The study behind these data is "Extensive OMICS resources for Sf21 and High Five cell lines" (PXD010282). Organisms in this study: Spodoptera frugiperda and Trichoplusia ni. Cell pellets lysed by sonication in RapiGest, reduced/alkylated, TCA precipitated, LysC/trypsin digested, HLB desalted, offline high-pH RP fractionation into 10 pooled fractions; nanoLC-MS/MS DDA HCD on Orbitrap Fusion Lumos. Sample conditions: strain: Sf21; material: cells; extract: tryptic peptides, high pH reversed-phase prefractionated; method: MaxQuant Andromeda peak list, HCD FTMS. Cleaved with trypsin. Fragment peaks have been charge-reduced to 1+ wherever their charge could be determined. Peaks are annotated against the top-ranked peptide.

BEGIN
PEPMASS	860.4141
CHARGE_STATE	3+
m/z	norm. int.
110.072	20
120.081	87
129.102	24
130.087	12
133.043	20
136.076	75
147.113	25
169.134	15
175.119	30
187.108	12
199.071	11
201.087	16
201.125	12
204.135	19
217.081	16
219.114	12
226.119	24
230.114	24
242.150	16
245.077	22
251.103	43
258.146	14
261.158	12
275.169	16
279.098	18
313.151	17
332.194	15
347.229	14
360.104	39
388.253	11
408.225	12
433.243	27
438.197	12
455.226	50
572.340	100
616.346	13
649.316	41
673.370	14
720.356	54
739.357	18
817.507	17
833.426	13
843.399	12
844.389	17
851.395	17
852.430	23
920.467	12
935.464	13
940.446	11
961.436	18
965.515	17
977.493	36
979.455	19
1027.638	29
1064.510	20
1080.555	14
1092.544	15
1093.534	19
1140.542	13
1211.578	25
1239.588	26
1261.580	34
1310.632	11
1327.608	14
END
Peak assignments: 110.072: imm. H, 120.081: imm. F, 129.102: y1-H2O, 130.087: y1-NH3, 136.076: imm. Y, 147.113: y1, 187.108: y2-NH3, 201.087: int. AE, 201.125: int. SL, 204.135: y2, 217.081: a2, 219.114: int. FA, 230.114: int. TQ, 242.150: int. LQ, 245.077: b2, 258.146: int. GSL, 261.158: int. LF, 332.194: y3, 360.104: b3, 433.243: y4, 649.316: y6, 720.356: y7, 833.426: y8, 851.395: b7, 920.467: y9, 961.436: b8-H2O, 977.493: y10, 979.455: b8, 1092.544: b9, 1140.542: y11, 1239.588: b10, 1310.632: b11
Hits:
#1 EDDLQHLQLFAEYGSLASETQGK (confidence 99%)
Chemical formula: C112H171N29O41
Calculated mass: 2578.2187 Da
Matched intensity: 52%
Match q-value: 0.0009
Measured neutral mass: 2578.220 Da
Residues the ladder does not order: E1-D2, L4-L7, S18-E19